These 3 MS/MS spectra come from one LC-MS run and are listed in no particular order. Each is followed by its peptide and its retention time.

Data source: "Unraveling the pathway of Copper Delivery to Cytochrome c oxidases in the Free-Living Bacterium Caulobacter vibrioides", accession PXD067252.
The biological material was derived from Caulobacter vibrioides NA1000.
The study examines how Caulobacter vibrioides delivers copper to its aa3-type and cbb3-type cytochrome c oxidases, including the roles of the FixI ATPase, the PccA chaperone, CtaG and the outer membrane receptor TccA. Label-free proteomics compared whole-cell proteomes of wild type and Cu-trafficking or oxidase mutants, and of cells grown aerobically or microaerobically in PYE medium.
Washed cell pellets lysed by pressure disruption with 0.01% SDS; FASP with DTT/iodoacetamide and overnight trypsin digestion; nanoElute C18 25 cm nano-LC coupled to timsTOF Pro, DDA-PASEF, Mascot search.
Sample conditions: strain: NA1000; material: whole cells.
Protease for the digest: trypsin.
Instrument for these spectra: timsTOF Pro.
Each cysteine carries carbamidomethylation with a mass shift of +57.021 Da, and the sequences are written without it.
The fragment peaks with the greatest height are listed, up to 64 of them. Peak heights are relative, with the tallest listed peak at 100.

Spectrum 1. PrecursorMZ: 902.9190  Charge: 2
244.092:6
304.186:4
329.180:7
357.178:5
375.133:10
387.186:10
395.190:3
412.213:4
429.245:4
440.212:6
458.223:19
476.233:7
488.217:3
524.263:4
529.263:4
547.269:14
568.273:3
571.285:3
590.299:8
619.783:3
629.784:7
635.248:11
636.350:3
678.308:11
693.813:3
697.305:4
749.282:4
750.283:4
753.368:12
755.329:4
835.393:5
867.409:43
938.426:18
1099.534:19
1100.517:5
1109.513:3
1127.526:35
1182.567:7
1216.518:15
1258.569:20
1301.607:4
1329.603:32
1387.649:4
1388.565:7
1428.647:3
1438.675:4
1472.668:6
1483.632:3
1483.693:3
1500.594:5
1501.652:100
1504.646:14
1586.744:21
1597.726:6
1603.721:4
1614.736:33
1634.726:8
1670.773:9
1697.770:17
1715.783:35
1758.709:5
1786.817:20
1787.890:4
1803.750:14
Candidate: IGPGQHYNPYMAGDLTA
Posterior probability: 99%
Close rivals: none found
Assignments: y3 +LTA (304.186) | y5 +GD (476.233) | y6 +A (547.269) | y7 +M (678.308) | y9 +PY (938.426) | y15 (1634.726) | b6 (590.299) | b7 +Y (753.368) | b8 +N (867.409) | b10 +PY (1127.526) | b11 +M (1258.569) | b11^2+ (629.784) | b12 +A (1329.603) | b13^2+ +G (693.813) | b14 +D (1501.652) | b15 +L (1614.736) | b16 +T (1715.783) | y5-H2O (458.223) | y6-H2O (529.263) | b10-H2O (1109.513) | b14-H2O (1483.632) | b16-H2O (1697.770) | a10 (1099.534) | a12 (1301.607) | a15 (1586.744) | internal-AGD (244.092) | internal-AGDL (357.178) | internal-MAGD (375.133) | internal-GDLT (387.186) | internal-PYMAGD (635.248) | internal-PGQHYN (697.305)
RT: 34.9 min

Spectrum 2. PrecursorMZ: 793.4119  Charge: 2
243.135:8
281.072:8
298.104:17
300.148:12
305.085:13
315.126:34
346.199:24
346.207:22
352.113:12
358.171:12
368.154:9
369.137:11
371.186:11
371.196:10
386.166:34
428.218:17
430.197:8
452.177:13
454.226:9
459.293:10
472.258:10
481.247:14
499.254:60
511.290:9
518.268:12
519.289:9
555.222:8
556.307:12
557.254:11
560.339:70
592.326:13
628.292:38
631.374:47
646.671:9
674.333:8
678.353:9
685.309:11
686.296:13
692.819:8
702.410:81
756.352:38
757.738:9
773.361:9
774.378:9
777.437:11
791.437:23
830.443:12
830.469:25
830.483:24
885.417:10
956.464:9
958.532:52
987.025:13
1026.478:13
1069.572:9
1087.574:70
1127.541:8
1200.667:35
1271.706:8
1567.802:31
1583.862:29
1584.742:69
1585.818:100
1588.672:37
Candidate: AQDALEQQAATLQAK
Posterior probability: 99%
Close rivals: none found
Assignments: y3 +QAK (346.207) | y4 +L (459.293) | y5 +T (560.339) | y6 +A (631.374) | y7 +A (702.410) | y8 +Q (830.469) | y9 +Q (958.532) | y10 +E (1087.574) | y11 +L (1200.667) | y12 +A (1271.706) | b3 +AQD (315.126) | b4 +A (386.166) | b5 +L (499.254) | b6 +E (628.292) | b7 +Q (756.352) | b10 +QAA (1026.478) | b11 +T (1127.541) | y10-H2O (1069.572) | y11-NH3^2+ (592.326) | b3-NH3 (298.104) | b4-H2O (368.154) | b4-NH3 (369.137) | b5-H2O (481.247) | a4 (358.171) | parent (1585.818) | internal-LE (243.135)
RT: 32.6 min

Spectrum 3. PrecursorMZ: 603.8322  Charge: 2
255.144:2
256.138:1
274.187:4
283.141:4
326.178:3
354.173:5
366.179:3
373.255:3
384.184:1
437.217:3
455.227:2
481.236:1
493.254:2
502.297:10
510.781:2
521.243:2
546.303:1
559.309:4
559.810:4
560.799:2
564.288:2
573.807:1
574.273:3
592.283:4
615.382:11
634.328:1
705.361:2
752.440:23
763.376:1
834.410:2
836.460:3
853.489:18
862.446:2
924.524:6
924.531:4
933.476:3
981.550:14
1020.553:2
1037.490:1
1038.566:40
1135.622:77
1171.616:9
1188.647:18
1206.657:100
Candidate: APGGATHLEVVR
Posterior probability: 99%
Close rivals: none found
Assignments: y2 +VR (274.187) | y3 +V (373.255) | y4 +E (502.297) | y5 +L (615.382) | y6 +H (752.440) | y7 +T (853.489) | y8 +A (924.524) | y9 +G (981.550) | y10 +G (1038.566) | y11 +P (1135.622) | b4 (283.141) | b5 +A (354.173) | b6 +T (455.227) | b7 +H (592.283) | b8 +L (705.361) | b9 +E (834.410) | b10 +V (933.476) | y7-NH3 (836.460) | y10-H2O (1020.553) | y10-H2O^2+ (510.781) | y11-H2O^2+ (559.309) | b6-H2O (437.217) | b7-H2O (574.273) | a4 (255.144) | a7 (564.288) | parent (1206.657) | internal-PGGAT (384.184) | internal-THLE (481.236) | internal-PGGATH (521.243) | y11-H2O^2+ isotope (559.810)
RT: 30.3 min